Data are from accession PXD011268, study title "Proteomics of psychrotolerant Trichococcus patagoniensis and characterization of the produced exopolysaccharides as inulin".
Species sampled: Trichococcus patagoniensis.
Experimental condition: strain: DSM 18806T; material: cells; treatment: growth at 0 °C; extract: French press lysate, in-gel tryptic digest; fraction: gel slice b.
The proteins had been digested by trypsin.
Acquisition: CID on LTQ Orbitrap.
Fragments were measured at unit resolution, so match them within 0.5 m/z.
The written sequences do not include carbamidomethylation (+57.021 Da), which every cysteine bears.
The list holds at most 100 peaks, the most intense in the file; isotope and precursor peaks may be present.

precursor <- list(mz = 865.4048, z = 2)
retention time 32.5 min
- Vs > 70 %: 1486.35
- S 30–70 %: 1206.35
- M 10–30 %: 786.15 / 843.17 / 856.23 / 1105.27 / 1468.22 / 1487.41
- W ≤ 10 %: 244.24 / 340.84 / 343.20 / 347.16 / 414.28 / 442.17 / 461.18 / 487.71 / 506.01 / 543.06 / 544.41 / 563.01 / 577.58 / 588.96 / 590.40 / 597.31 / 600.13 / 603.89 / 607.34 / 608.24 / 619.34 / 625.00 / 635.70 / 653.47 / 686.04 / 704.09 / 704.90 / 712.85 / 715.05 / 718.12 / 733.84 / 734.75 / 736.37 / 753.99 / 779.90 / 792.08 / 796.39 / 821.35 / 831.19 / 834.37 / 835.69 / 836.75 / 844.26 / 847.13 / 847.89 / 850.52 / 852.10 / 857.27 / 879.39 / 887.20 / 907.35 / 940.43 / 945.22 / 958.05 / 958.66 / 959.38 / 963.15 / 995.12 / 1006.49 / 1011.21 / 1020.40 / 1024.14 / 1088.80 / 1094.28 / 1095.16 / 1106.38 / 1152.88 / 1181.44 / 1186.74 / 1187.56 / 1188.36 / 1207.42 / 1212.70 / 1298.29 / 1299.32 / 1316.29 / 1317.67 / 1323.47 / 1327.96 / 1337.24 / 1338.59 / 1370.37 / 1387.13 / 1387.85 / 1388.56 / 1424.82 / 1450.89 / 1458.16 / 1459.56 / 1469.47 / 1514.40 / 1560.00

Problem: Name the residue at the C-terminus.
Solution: K, that is, lysine.

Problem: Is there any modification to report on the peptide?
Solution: No reportable modification.

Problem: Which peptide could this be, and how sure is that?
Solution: GTFSMTFDHYEAVPK
Confidence: 99%
Could also be: -

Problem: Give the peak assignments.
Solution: 1486.35 = b13, 1206.35 = y10, 1487.41 = b13+i, 1105.27 = y9, 856.23 = prec-H2O^2, 843.17 = y7, 1468.22 = b13-H2O, 786.15 = y13^2, 1387.13 = b12, 1316.29 = b11, 1207.42 = y10+i, 712.85 = y12^2, 1337.24 = y11, 1024.14 = b9, 603.89 = y10^2, 958.05 = y8, 844.26 = y7+i, 1106.38 = y9+i, 753.99 = b7-H2O, 792.08 = b14^2, 506.01 = b5-H2O

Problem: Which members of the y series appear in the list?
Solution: y7, y8, y9, y10, y11, y12 and y13.

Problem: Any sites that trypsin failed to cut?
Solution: No site was missed.